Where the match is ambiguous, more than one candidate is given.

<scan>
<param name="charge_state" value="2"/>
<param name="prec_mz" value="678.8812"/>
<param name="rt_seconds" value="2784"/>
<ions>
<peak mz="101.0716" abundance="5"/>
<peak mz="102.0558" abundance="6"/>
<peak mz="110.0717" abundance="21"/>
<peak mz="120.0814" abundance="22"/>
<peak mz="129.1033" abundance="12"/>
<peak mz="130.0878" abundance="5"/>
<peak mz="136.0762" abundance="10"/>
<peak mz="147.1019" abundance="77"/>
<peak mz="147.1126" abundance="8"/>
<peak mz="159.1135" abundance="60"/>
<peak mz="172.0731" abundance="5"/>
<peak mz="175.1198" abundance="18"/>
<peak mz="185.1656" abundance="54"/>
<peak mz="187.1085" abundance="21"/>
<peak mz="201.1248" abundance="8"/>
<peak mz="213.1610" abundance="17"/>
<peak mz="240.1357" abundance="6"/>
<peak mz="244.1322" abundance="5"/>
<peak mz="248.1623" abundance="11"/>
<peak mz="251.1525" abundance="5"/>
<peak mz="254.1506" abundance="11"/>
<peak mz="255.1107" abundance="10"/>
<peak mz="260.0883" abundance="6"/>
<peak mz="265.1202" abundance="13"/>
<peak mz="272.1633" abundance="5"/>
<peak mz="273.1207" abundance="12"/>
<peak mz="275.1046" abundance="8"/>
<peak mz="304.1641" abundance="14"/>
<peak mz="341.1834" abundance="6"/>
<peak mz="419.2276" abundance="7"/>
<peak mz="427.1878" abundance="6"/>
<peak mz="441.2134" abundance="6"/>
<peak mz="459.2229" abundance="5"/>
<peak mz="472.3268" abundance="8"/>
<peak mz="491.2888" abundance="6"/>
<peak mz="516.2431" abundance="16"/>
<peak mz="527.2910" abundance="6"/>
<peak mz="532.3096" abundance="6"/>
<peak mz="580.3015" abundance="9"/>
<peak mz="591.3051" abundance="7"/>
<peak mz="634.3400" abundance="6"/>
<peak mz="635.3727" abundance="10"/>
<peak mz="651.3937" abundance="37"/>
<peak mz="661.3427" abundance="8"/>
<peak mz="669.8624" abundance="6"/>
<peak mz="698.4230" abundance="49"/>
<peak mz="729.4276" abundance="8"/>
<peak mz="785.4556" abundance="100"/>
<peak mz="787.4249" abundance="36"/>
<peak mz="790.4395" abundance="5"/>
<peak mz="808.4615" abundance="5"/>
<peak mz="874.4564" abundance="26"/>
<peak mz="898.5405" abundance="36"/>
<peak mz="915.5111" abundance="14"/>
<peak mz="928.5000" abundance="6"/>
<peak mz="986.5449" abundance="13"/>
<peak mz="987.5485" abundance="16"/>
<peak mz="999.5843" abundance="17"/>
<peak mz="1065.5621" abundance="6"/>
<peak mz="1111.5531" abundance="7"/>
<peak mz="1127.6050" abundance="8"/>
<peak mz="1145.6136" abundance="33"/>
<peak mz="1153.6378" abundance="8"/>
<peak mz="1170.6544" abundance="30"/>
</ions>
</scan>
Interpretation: SVGNTISPEAIIR
Probability: 0.99
Mods: none
Molecular formula: C58H101N17O20
Precursor mass error: +5.1 ppm
Source protein: Isoleucine--tRNA ligase, mitochondrial (ISM1, P48526)
Taxon: Saccharomyces cerevisiae
Precursor neutral mass: 1355.748 Da
Order not fixed by the main ion series: S1-V2, P8-E9, A10-I12
Explained peaks: 102.0558 [E immonium]; 159.1135 [a2]; 175.1198 [y1]; 187.1085 [b2]; 244.1322 [b3]; 255.1107 [int GNT-H2O]; 273.1207 [int GNT]; 441.2134 [b5-H2O]; 459.2229 [b5]; 472.3268 [y4]; 491.2888 [y9-H2O(2+)]; 698.4230 [y6]; 785.4556 [y7]; 898.5405 [y8]; 999.5843 [y9]; 1153.6378 [y11-NH3]; 1170.6544 [y11]
Likely co-fragmented peptide: EYGAEYLINASK, charge 2, m/z 679.34; its peaks: 147.1126 [y1]; 419.2276 [y4]; 532.3096 [y5]; 808.4615 [y7]; 1065.5621 [y10]

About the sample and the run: The origin of the sample is Saccharomyces cerevisiae. Conditions of this sample: material: mitochondria; genotype: fmp40 deletion; method: Orbitrap Exploris 480, DDA positive mode. Proteins were subjected to digestion with trypsin. Spectra were acquired by HCD fragmentation.